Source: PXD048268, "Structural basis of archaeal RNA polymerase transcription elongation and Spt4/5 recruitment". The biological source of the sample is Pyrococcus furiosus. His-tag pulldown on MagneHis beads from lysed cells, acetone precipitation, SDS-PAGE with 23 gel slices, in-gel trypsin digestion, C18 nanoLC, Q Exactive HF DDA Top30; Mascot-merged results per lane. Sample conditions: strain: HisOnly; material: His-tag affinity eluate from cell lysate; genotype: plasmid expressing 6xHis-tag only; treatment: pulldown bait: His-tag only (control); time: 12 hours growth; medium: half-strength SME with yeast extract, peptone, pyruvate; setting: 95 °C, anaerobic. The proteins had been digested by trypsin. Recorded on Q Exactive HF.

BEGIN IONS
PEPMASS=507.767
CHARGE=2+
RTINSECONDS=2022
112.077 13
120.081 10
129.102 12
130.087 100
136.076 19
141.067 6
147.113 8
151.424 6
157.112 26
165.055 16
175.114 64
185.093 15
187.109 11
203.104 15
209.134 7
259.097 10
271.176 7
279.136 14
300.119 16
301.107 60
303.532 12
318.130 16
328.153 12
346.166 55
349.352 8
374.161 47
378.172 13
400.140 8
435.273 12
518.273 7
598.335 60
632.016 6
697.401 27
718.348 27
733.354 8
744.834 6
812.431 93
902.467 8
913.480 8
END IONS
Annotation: 435.273 is y3, 598.335 is y4, 697.401 is y5, 812.431 is y6, 913.480 is y7, 203.104 is b2, 318.130 is b3, 271.176 is y2-17, 185.093 is b2-18, 300.119 is b3-18, 120.081 is imm(F), 136.076 is imm(Y)
Matches:
  TTDVYFLR | 99%
Theoretical neutral mass: 1013.5182 Da
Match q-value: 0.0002